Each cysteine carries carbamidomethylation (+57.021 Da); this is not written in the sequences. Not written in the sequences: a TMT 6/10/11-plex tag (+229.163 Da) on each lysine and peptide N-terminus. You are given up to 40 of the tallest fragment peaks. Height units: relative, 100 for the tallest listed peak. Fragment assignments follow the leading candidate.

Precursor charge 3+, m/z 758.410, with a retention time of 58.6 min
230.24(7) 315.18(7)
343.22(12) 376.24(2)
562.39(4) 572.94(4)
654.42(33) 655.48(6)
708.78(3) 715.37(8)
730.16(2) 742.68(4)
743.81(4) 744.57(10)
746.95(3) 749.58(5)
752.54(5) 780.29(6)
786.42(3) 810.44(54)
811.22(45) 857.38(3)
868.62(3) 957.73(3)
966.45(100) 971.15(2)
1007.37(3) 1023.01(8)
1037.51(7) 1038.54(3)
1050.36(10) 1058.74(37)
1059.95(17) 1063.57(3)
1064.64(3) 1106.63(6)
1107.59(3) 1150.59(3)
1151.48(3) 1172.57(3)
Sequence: no reliable match

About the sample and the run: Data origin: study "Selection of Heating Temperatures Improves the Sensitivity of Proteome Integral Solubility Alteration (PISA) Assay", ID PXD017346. The sample is from Homo sapiens. The sample: material: cell line lysate. Protein digestion was performed with trypsin. Fragment spectra were generated by CID and measured on Orbitrap Fusion. Fragment tolerance: 0.5 m/z.